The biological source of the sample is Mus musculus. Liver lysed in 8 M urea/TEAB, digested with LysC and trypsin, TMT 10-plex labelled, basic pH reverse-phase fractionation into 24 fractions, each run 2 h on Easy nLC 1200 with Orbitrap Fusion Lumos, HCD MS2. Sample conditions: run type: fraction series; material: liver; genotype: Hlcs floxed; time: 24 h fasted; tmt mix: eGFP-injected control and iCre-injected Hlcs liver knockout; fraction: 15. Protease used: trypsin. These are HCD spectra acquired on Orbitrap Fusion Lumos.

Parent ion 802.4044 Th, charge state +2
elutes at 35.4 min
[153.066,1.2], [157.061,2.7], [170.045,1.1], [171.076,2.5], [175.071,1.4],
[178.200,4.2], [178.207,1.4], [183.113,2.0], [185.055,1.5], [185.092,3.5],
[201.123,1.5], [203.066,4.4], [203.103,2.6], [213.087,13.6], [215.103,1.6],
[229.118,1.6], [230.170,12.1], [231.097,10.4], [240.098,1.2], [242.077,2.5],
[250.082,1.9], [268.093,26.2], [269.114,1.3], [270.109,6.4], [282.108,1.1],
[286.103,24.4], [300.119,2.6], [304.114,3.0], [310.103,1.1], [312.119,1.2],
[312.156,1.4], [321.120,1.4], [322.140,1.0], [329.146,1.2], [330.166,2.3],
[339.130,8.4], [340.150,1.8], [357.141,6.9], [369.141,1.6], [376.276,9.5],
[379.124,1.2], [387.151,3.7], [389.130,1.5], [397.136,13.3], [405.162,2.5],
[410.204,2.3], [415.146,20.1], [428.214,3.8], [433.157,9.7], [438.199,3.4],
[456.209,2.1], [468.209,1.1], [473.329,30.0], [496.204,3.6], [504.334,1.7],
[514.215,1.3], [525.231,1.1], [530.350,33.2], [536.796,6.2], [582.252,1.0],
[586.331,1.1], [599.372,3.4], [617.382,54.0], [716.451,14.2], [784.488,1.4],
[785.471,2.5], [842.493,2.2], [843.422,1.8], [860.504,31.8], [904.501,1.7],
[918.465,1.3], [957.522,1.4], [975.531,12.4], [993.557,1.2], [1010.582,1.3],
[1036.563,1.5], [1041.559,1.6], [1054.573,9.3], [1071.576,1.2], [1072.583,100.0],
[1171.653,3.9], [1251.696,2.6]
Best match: DSTEVPDGSVSGPK[TMT6plex], probability 0.99
Theoretical neutral mass: 1602.7940 Da | Share of listed intensity explained: 78% | Backbone bonds with an ion: 11 of 13 | Source protein: Transport and Golgi organization protein 1 homolog (Mia3, Q8BI84) | Protein positions: 576-589 | Precursor neutral mass: 1602.794 Da | Order taken from the database: D1-S2, G8-S9
Fragment matches:
376.276  y1
473.329  y2
530.350  y3
617.382  y4
716.451  y5
860.504  y7
975.531  y8
1072.583  y9
536.796  y9²⁺
1171.653  y10
586.331  y10²⁺
203.066  b2
304.114  b3
433.157  b4
599.372  y4-H2O
785.471  y6-H2O
842.493  y7-H2O
957.522  y8-H2O
1054.573  y9-H2O
185.055  b2-H2O
286.103  b3-H2O
415.146  b4-H2O
514.215  b5-H2O
175.071  a2
405.162  a4
185.092  PD-CO internal
201.123  EV-CO internal
203.103  TE-CO internal
213.087  PD internal
229.118  EV internal
231.097  TE internal
270.109  PDG internal
312.156  VPD internal
330.166  TEV internal
357.141  PDGS internal
456.209  PDGSV internal
230.170  whole tag